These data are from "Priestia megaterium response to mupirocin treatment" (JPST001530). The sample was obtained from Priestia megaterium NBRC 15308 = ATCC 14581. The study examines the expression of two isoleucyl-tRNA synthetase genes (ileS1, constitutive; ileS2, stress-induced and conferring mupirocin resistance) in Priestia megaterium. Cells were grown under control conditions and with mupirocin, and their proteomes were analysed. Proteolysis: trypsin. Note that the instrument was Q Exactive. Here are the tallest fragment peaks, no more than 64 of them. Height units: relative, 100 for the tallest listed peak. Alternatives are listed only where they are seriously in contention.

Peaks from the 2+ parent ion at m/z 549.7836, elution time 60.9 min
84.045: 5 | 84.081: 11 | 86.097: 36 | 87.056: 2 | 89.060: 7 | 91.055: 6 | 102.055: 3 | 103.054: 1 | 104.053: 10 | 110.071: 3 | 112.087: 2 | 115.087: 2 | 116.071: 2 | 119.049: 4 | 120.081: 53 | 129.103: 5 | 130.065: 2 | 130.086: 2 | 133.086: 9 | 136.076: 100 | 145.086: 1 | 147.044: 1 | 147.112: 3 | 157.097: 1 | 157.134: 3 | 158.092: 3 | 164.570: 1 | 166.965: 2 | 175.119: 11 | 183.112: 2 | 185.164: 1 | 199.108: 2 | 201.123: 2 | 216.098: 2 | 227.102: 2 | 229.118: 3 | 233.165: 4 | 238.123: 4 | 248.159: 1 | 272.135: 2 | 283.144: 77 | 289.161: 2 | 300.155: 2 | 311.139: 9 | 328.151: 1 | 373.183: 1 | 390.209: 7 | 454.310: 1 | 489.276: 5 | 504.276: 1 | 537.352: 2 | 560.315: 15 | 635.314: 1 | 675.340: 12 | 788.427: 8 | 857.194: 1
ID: YFLDAVTNR
Probability: 99%
Modifications: none
Molecular formula: C50H75N13O15
Calculated mass: 1097.5506 Da
Precursor mass error: +1.9 ppm
Intensity explained: 77%
Neutral mass: 1097.553 Da
Residues whose order the peaks leave open: Y1-F2
Fragment annotation: 86.097 (immonium L/I) | 87.056 (immonium N) | 112.087 (immonium R-NH3) | 120.081 (immonium F) | 136.076 (immonium Y) | 158.092 (y1-NH3) | 175.119 (y1) | 183.112 (int(VT-H2O)) | 201.123 (int(VT)) | 216.098 (int(TN)) | 229.118 (int(LD)) | 272.135 (y2-NH3) | 283.144 (a2) | 289.161 (y2) | 300.155 (int(LDA)) | 311.139 (b2) | 373.183 (y3-NH3) | 390.209 (y3) | 489.276 (y4) | 560.315 (y5) | 675.340 (y6) | 788.427 (y7)